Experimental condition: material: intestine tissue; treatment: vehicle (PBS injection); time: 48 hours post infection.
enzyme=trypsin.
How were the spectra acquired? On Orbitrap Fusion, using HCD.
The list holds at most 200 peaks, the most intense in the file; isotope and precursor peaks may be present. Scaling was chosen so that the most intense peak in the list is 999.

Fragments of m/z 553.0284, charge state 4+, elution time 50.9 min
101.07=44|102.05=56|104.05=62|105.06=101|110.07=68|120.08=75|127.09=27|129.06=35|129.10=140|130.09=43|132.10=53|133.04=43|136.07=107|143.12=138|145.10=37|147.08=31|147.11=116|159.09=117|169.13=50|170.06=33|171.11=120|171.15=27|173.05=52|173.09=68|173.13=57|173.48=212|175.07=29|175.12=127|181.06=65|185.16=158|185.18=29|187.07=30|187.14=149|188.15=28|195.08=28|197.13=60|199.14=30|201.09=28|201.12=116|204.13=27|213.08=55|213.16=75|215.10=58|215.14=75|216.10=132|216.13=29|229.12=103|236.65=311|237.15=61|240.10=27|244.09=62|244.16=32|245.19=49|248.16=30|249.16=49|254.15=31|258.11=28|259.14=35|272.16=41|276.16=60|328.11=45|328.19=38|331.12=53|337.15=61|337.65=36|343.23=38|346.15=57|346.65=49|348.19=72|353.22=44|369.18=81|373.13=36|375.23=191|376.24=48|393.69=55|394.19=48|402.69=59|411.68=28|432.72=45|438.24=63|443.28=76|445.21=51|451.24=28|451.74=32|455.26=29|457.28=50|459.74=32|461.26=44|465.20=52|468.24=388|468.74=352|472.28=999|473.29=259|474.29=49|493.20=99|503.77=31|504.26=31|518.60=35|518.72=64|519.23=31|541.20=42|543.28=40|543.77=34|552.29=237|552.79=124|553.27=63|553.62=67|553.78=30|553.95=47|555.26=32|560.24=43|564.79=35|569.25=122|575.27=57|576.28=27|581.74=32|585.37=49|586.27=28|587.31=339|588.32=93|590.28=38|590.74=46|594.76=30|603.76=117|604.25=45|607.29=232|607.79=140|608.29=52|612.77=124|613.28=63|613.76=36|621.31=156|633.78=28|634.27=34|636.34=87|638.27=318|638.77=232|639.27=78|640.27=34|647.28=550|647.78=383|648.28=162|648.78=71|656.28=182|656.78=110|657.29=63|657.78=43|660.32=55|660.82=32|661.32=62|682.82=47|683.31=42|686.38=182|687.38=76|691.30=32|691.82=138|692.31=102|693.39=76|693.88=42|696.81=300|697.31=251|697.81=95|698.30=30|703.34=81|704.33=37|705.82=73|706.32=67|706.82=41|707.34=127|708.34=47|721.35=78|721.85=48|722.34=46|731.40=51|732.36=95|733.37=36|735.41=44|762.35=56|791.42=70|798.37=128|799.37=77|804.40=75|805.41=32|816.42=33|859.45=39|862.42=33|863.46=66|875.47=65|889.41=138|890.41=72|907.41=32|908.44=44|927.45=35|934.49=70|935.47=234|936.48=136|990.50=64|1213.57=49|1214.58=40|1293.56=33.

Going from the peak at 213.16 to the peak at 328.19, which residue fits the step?
The residue matching the gap of 115.03 is asparagine (N) with deamidation, residue mass 115.03.

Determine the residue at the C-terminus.
It is arginine (R).

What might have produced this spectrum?
LVN[+0.9840]SHSMHETSSVLVDPVTR
Posterior probability: 85%

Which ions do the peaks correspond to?
E immonium	102.05
M immonium	104.05
H immonium	110.07
internal-SS-CO	147.08
internal-PV-CO	169.13
internal-VT-CO	173.13
internal-SS	175.07
y1	175.12
a2	185.16
internal-PV	197.13
internal-VT	201.12
internal-DP	213.08
b2	213.16
internal-VN[+0.9840]	215.10
y4++	236.65
y4++ 13C	237.15
y2-NH3	259.14
y2	276.16
b3	328.19
b9+++	346.15
y3	375.23
y3 13C	376.24
y4-NH3	455.26
y4	472.28
y4 13C	473.29
y4 13C2	474.29
b9++	518.72
b10-H2O++	560.24
b10++	569.25
y5	587.31
y5 13C	588.32
b11-H2O++	603.76
b11++	612.77
b12-H2O++	647.28
b12-H2O++ 13C	647.78
b12-H2O++ 13C2	648.28
b12-H2O++ 13C3	648.78
b12++	656.28
b12++ 13C	656.78
y6	686.38
y6 13C	687.38
b13-H2O++	696.81
b13-H2O++ 13C	697.31
b13-H2O++ 13C2	697.81
b13++	705.82
b13++ 13C	706.32
b13++ 13C2	706.82
b14++	762.35
b8	907.41

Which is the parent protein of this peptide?
Filamin-A-like isoform X2 (ROHU_022969, A0A498MUQ8), residues 2362 to 2381; number of other genes with the same peptide: 1.